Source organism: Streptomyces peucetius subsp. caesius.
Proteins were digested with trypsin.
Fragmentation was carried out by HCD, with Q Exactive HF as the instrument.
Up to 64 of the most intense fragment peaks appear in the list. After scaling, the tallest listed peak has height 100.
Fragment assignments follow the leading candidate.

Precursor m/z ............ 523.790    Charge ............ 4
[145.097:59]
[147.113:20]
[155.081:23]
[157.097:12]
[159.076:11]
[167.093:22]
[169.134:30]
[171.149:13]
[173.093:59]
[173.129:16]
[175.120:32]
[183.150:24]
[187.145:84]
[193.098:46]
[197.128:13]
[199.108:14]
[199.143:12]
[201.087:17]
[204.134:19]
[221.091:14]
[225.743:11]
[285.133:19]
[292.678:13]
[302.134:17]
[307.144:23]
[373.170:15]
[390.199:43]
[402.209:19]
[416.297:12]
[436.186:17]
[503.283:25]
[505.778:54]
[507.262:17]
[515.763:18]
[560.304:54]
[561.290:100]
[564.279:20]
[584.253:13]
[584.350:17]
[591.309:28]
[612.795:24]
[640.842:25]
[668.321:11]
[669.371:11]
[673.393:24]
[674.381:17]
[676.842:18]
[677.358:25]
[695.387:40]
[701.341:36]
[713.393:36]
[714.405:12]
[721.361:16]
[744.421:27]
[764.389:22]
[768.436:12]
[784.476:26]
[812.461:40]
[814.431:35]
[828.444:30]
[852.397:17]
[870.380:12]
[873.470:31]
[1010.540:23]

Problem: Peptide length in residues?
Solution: Its length is 19 residues.

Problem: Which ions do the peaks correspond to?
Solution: 147.11 [y1 +K], 307.14 [y2 +C[+57.0215]], 436.19 [y3 +E], 564.28 [y4 +K], 701.34 [y5 +H], 814.43 [y6 +L], 1010.54 [y8 +PV], 505.78 [y8²⁺], 591.31 [y10²⁺ +GN], 640.84 [y11²⁺ +V], 159.08 [b2 +GT], 402.21 [b4 +SR], 713.39 [b7 +PIT], 812.46 [b8 +V], 193.10 [b4-NH3²⁺], 695.39 [b7-H2O]

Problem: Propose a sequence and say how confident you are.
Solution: GTSRPITVVGNPVLHKEC[+57.0215]K (confidence 99%)

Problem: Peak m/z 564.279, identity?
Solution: The peak at m/z 564.279 belongs to y4, i.e. the last 4 residues (KECK), charge 1+.

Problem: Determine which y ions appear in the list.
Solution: y1, y2, y3, y4, y5, y6, y8, y10 and y11.

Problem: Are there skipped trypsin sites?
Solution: Yes: after K16 (1 in all).